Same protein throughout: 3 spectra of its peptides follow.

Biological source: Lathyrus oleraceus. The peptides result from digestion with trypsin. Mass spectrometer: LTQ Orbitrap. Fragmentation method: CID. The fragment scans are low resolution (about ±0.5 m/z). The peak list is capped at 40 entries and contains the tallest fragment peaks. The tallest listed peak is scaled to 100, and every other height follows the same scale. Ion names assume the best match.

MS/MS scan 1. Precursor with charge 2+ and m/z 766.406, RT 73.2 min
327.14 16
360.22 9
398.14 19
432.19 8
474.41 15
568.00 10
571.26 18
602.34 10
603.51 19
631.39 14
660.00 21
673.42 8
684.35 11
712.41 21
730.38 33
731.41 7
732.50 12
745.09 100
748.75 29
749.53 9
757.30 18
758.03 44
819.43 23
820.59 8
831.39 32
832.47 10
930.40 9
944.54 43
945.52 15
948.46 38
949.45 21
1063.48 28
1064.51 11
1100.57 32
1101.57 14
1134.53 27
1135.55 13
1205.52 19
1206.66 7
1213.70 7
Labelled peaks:
ion	m/z
y_4	474.41
y_5	602.34
y_6	673.42
y_7	730.38
y_8	831.39
y_9	944.54
y_11	1100.57
y_12	1213.70
b_4	432.19
b_10	930.40
y_7-H2O	712.41
b_6-NH3	571.26
b_7-NH3	684.35
precursor-H2O^2	757.30
y_7+i	731.41
y_8+i	832.47
y_9+i	945.52
y_11+i	1101.57
Potential peptides:
- M[Oxidation]GNIGVLTGAQGEIR - good, 90%

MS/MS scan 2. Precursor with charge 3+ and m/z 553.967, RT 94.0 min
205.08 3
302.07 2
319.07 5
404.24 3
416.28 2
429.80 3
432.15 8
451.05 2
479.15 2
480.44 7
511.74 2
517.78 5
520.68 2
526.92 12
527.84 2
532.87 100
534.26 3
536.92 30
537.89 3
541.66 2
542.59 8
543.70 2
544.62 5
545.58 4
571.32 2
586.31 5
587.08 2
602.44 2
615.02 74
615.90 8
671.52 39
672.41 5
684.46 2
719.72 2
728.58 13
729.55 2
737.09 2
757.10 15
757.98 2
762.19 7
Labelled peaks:
ion	m/z
y_3	416.28
y_5	602.44
y_8^2	429.80
y_10^2	536.92
y_11^2	586.31
y_12^2	615.02
y_13^2	671.52
y_14^2	728.58
y_15^2	757.10
b_2	205.08
b_3	319.07
b_4	432.15
Potential peptides:
- M[Oxidation]GNIGVLTGAQGEIRK - firm, 99%

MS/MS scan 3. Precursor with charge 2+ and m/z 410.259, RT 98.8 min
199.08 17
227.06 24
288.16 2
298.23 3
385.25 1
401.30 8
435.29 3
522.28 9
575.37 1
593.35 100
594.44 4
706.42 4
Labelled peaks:
ion	m/z
y_2	288.16
y_3	435.29
y_4	522.28
y_5	593.35
y_6	706.42
b_2	227.06
b_3	298.23
b_4	385.25
y_5-H2O	575.37
a_2	199.08
precursor-H2O^2	401.30
y_5+i	594.44
Potential peptides:
- ILASFIR - firm, 99%

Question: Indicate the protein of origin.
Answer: Peroxidase (KIW84_014612, A0A9D5GZU2, Pisum sativum).

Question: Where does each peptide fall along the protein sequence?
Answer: ILASFIR (60-66), MGNIGVLTGAQGEIR (310-324), MGNIGVLTGAQGEIRK (310-325).

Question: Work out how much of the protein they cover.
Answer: Sequence coverage: 23/353 residues, 7%.